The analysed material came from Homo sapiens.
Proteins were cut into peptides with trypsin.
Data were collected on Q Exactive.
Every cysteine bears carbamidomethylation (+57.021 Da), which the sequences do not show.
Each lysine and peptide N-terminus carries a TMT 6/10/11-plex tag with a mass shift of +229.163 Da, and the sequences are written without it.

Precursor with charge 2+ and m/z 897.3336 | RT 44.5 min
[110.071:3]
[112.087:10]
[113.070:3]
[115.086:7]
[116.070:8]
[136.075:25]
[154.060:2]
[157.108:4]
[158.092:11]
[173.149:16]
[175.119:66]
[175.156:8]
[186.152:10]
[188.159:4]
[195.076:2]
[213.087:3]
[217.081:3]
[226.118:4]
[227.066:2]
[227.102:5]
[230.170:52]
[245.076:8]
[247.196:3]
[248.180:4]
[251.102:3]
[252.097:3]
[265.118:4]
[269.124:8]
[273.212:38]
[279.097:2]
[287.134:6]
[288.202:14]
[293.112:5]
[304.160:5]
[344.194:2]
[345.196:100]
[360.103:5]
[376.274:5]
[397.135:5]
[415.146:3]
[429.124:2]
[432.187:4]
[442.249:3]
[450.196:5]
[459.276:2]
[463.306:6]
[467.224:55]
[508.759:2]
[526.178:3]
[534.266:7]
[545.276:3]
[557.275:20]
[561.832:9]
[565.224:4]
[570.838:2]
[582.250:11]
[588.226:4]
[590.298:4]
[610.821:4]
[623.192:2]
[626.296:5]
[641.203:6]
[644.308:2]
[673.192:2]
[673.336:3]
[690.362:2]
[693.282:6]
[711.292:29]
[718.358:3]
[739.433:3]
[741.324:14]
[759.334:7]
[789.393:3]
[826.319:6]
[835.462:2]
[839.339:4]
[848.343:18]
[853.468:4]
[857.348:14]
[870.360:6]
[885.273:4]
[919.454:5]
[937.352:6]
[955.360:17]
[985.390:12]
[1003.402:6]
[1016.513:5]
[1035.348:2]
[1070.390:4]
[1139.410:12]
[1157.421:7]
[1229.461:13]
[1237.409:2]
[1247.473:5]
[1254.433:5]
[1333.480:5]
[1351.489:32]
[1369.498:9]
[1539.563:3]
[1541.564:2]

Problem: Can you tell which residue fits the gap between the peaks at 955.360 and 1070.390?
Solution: It works out to 115.030, which fits aspartate (D) (residue mass 115.027).

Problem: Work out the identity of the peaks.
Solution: immonium R-NH3 (112.087) | immonium Y (136.075) | y1-H2O (157.108) | y1-NH3 (158.092) | y1 (175.119) | internal PD (213.087) | internal DE-CO (217.081) | internal DE-H2O (227.066) | tag ion (230.170) | internal DE (245.076) | internal DY-CO (251.102) | internal YE-CO (265.118) | internal DY (279.097) | y2-NH3 (287.134) | internal YE (293.112) | y2 (304.160) | b1 (345.196) | internal DED (360.103) | b2 (442.249) | y3-NH3 (450.196) | y3 (467.224) | b3 (557.275) | y4-NH3 (565.224) | y4 (582.250) | b4-H3PO4 (626.296) | y5-H2O (693.282) | y5 (711.292) | b5-H3PO4 (741.324) | y6 (826.319) | p-H3PO4++ (848.343) | b6-H3PO4 (870.360) | y7-H2O (937.352) | y7 (955.360) | b7-H3PO4 (985.390) | y8 (1070.390) | y9-H3PO4 (1139.410) | b9-H3PO4 (1229.461) | y10-H3PO4 (1254.433) | y11-H3PO4 (1351.489)

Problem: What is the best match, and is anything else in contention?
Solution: DPDS(ph)DEDEDYER, probability 99%